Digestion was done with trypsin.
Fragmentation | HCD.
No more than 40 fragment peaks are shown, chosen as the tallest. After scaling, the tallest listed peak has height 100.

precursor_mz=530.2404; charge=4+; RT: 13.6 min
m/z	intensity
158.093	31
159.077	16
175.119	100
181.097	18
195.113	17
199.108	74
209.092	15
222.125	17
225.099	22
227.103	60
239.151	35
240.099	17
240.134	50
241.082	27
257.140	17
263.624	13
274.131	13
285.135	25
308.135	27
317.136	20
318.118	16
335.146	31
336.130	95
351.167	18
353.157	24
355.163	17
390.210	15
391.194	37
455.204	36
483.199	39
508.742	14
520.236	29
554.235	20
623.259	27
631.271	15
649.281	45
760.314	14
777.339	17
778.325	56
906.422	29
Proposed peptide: QSHFASAEPEQKEEESQ[+0.9840]R
Probability: 0.85
Other candidates: none of these (confidence 0.15)
Modified residues: deamidation on Q17
Calculated mass: 2116.9298 Da
Bonds covered: 7 of 17
Precursor neutral mass: 2116.932 Da
Fragment ions:
158.093	31	y1-NH3
159.077	16	internal AS
175.119	100	y1
181.097	18	unassigned
195.113	17	unassigned
199.108	74	internal EP-CO
209.092	15	internal EP-H2O
222.125	17	unassigned
225.099	22	internal SH
227.103	60	internal EP
239.151	35	unassigned
240.099	17	unassigned
240.134	50	unassigned
241.082	27	unassigned
257.140	17	internal HF-CO
263.624	13	unassigned
274.131	13	unassigned
285.135	25	internal HF
308.135	27	unassigned
317.136	20	unassigned
318.118	16	unassigned
335.146	31	b3-H2O
336.130	95	b3-NH3
351.167	18	unassigned
353.157	24	b3
355.163	17	internal PEQ
390.210	15	unassigned
391.194	37	y3
455.204	36	unassigned
483.199	39	b4-NH3
508.742	14	y8-H2O²⁺
520.236	29	y4
554.235	20	b5-NH3
623.259	27	unassigned
631.271	15	y5-H2O
649.281	45	y5
760.314	14	y6-H2O
777.339	17	unassigned
778.325	56	y6
906.422	29	y7